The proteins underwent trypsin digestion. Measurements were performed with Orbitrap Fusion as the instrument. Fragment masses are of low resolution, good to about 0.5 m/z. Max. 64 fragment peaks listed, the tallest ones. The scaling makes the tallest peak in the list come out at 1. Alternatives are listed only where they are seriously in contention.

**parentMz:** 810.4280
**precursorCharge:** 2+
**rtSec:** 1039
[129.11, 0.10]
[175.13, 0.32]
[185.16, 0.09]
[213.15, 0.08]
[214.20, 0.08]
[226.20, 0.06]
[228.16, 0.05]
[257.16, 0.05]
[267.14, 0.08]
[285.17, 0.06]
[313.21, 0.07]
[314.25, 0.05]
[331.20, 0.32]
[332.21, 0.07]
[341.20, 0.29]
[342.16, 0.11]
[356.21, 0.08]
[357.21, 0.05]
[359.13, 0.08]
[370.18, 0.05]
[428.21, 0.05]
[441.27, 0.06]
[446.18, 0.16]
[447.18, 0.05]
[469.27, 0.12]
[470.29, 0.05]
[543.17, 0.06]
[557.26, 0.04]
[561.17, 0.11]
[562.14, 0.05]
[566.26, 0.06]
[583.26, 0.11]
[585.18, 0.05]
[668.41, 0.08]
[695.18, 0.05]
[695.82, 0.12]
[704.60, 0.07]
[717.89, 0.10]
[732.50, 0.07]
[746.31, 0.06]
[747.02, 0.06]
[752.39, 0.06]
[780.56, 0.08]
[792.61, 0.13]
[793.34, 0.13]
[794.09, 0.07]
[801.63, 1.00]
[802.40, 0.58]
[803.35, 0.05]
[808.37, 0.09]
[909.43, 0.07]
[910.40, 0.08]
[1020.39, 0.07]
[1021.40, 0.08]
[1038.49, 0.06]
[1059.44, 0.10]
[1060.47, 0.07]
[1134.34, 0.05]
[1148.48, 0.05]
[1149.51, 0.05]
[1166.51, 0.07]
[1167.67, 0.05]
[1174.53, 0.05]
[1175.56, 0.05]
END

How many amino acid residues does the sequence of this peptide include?
A total of 14 residues.

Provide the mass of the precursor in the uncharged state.
1618.841 Da, where the mass equals 2 times (m/z − 1.00728).

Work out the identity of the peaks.
y1 +R 175.13, y2 +R 331.20, y3 +D 446.18, y4 +D 561.17, y11²⁺ 668.41, y12²⁺ +V 717.89, y13²⁺ +G 746.31, b3 +KGV 285.17, b4 +A 356.21, b5 +I 469.27, b6 +N 583.26, b10 1059.44, b11 +D 1174.53, y2-H2O 313.21, y3-H2O 428.21, y4-H2O 543.17, y8-NH3 1020.39, b3-H2O 267.14, b6-NH3 566.26, a3 257.16, a5 441.27, precursor-H2O²⁺ 801.63, y3 iso1 447.18, y4 iso1 562.14, b10 iso1 1060.47

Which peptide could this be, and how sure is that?
1. KGVAINFITDDDRR: almost certain, 99%

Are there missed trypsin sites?
2 skipped, after K1 and R13.

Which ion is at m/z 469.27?
At m/z 469.27 the ion is b5, which denotes the first 5 residues (KGVAI), charge 1+.